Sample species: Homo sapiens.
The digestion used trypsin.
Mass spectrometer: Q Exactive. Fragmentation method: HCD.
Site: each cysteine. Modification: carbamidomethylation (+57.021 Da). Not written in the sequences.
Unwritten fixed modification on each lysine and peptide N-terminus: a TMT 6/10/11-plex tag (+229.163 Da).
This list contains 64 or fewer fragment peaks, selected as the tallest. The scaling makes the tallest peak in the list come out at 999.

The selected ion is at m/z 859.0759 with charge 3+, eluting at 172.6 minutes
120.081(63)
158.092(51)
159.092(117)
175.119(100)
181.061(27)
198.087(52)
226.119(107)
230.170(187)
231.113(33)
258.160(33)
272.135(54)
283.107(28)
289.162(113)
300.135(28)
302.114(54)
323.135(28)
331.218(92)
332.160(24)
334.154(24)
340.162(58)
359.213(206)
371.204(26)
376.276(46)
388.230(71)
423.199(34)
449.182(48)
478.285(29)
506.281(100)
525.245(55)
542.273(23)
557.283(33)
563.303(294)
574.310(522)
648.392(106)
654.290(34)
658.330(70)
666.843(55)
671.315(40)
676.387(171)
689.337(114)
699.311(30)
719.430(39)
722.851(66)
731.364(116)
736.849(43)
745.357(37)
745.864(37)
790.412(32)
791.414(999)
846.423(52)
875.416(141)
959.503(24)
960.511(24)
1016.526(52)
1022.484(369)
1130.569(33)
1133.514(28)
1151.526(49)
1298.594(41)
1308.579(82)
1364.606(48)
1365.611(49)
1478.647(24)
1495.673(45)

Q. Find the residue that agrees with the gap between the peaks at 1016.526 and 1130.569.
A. Peak-to-peak difference 114.043; matches asparagine (N), residue mass 114.043.

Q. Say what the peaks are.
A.
120.081,immonium F
158.092,y1-NH3
159.092,immonium W
175.119,y1
226.119,int(PQ)
230.170,cleaved tag
272.135,y3-NH3
289.162,y3
302.114,int(WD)
331.218,a1
334.154,int(FW)
340.162,int(PQN)
359.213,b1
371.204,y4-NH3
388.230,y4
449.182,int(FWD)
478.285,a2
506.281,b2
557.283,y5-NH3
563.303,b3
574.310,y5
648.392,a4
676.387,b4
689.337,y6
791.414,b5
875.416,y7
1016.526,b7
1022.484,y8
1130.569,b8
1133.514,y9-H2O
1151.526,y9
1298.594,y10
1495.673,y12-CH4SO

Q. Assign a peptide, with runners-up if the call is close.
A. EFGIDPQNM(ox)FEFWDWVGGR
Estimated confidence: probable

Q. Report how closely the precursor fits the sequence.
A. We calculate m/z 859.0686, so the error is +8.5 ppm.